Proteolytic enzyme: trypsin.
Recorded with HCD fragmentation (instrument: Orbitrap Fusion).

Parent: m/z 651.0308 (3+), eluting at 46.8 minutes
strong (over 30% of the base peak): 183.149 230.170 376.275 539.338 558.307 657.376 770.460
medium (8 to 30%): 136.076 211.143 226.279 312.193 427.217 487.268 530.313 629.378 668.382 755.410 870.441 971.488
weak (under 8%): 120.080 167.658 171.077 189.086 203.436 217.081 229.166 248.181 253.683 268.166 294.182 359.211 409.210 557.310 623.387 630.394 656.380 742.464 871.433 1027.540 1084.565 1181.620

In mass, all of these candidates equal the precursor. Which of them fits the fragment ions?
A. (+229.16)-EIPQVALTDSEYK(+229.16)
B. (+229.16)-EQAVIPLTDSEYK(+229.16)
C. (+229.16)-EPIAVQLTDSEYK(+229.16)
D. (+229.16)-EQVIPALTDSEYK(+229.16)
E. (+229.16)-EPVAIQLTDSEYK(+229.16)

(+229.16)-EQAVIPLTDSEYK(+229.16) (B). Matched b and y ions stand at 8 for A, 13 for B, 8 for C, 9 for D and 8 for E.

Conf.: 99%
Peak labels: 136.076: Y immonium; 183.149: internal IP-CO; 189.086: internal TD-CO; 211.143: internal IP; 217.081: internal TD; 230.170: cleaved tag; 294.182: internal PLT-H2O; 312.193: internal PLT; 359.211: b1; 376.275: y1; 427.217: internal PLTD; 487.268: b2; 530.313: a3; 539.338: y2; 558.307: b3; 629.378: a4; 657.376: b4; 668.382: y3; 742.464: a5; 755.410: y4; 770.460: b5; 870.441: y5; 971.488: y6; 1084.565: y7; 1181.620: y8